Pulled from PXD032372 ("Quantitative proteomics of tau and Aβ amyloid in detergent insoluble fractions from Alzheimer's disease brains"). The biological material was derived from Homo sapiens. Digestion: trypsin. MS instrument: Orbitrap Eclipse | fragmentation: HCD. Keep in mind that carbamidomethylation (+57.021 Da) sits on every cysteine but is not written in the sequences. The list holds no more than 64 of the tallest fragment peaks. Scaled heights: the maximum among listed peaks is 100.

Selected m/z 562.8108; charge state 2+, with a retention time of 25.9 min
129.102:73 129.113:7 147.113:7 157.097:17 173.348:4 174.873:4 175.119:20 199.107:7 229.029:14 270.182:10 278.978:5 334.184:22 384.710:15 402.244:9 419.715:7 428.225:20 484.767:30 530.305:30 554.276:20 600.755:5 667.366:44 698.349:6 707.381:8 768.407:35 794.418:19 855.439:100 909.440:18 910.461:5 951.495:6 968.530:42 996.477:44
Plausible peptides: {"GVLSTHQNIR": "confident"}
PTMs: none
Elemental formula: C47H81N17O15
Share of listed intensity explained: 75%
From protein: Malonate--CoA ligase ACSF3, mitochondrial (ACSF3, Q4G176)
Protein's organism: Homo sapiens
Observed mass: 1123.607 Da
Residues the ladder does not order: G1-V2, N8-I9
Annotated peaks:
* 129.102 = a2
* 129.113 = imm. R
* 157.097 = b2
* 175.119 = y1
* 270.182 = b3
* 334.184 = y5 2+
* 384.710 = y6 2+
* 402.244 = y3
* 419.715 = y7-NH3 2+
* 428.225 = y7 2+
* 484.767 = y8 2+
* 530.305 = y4
* 667.366 = y5
* 768.407 = y6
* 855.439 = y7
* 951.495 = y8-NH3
* 968.530 = y8